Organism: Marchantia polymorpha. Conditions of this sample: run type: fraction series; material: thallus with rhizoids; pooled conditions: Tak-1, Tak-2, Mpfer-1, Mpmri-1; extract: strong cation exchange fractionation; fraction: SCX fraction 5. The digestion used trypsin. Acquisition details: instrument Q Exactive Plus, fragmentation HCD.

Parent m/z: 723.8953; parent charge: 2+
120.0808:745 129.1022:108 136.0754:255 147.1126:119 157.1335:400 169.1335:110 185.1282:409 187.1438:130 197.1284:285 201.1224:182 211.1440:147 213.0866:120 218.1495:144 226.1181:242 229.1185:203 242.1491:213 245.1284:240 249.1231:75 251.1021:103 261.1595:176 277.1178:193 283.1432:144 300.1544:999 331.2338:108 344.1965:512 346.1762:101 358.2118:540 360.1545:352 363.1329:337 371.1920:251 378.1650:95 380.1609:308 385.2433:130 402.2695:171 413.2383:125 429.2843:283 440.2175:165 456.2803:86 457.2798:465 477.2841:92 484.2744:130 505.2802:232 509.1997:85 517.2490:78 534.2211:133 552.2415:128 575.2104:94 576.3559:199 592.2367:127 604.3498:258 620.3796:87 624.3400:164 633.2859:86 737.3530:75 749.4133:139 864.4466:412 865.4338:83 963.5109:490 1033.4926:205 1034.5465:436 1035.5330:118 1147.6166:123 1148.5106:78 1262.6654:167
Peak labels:
y1 +K: 147.1126
y2 +A: 218.1495
y3 +I: 331.2338
y4 +A: 402.2695
y6 +FA: 620.3796
y7 +E: 749.4133
y8 +D: 864.4466
y9 +V: 963.5109
y10 +A: 1034.5465
y12 +DL: 1262.6654
b2 +AL: 185.1282
b3 +D: 300.1544
b4 +L: 413.2383
b5 +A: 484.2744
y1-H2O: 129.1022
y2-NH3: 201.1224
y4-NH3: 385.2433
y5-NH3: 456.2803
a2: 157.1335
int(LD): 229.1185
int(EF-CO): 249.1231
int(EF): 277.1178
immonium F: 120.0808
ID: ALDLAVDEFAAIAK
Certainty: 99%
Molecular formula: C66H107N15O21
Monoisotopic mass: 1445.7766 Da
Precursor mass error: -0.4 ppm
Matched intensity: 43%
Backbone bonds with an ion: 11 of 13
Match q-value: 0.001
Specificity: one end was not made by the enzyme
Residues the ladder does not order: A1-L2, F9-A10